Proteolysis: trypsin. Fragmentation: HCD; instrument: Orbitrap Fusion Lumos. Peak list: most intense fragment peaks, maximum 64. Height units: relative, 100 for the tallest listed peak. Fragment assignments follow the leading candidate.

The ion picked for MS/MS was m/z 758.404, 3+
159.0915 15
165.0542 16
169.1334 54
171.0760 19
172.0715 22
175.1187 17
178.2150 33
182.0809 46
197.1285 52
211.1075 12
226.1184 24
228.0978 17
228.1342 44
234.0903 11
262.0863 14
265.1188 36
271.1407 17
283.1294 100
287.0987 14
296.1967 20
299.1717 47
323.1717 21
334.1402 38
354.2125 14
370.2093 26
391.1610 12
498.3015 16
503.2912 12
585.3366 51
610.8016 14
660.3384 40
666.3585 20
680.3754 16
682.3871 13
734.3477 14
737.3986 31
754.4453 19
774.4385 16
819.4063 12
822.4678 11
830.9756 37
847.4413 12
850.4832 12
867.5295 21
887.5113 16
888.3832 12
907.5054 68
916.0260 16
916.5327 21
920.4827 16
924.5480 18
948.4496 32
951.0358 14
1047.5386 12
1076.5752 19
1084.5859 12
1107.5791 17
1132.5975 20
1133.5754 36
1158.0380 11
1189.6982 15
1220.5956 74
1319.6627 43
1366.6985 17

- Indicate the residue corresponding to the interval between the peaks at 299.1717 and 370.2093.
  The two peaks differ by 71.0376; this matches alanine (A), residue mass 71.0371.

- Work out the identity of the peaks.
  182.08 -> y1, 283.13 -> y2, 1366.70 -> y12, 228.13 -> b2, 299.17 -> b3, 370.21 -> b4, 498.30 -> b5, 585.34 -> b6, 682.39 -> b7, 907.51 -> b9, 1132.60 -> b11, 774.44 -> b15(2+), 830.98 -> b16(2+), 887.51 -> b17(2+), 916.03 -> b18(2+), 265.12 -> y2-H2O, 211.11 -> b2-NH3, 822.47 -> b16-NH3(2+), 323.17 -> internal PPQ, 354.21 -> internal PQK, 916.53 -> b18(2+) 13C

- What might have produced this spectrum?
  1. LNAAKSPPQPQKVTSLLGC(+57.02)TY (prob. 99%)

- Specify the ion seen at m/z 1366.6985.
  m/z 1366.6985 represents y12, namely the last 12 residues (PQKVTSLLGCTY), charge 1+.

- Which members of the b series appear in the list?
  b2, b3, b4, b5, b6, b7, b9, b11, b15, b16, b17 and b18.

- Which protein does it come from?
  Hemopexin (EGK_06541, G7NE15), residues 442 to 462.

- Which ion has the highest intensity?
  Ion y2 is the peak at m/z 283.1294: the last 2 residues (TY), charge 1+.